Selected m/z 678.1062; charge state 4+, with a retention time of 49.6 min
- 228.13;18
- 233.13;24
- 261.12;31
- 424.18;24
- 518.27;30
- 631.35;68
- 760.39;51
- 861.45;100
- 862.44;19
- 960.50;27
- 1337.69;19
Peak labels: 228.13 (internal IN); 233.13 (internal PY-CO); 261.12 (internal PY); 424.18 (internal PYY); 518.27 (y5); 631.35 (y6); 760.39 (y7); 861.45 (y8); 960.50 (y9); 1337.69 (y12)
Peptide matches: {"SANSLTLINPTPYYLTVTELNAGTR": "fairly high"}
Mods: none | Bond coverage: 6 of 24 | Neutral mass: 2708.396 Da | Order not fixed by the main ion series: S1-Y13, Y14-T16, N21-R25

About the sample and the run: Proteins were cut into peptides with trypsin. Spectra from Q Exactive HF.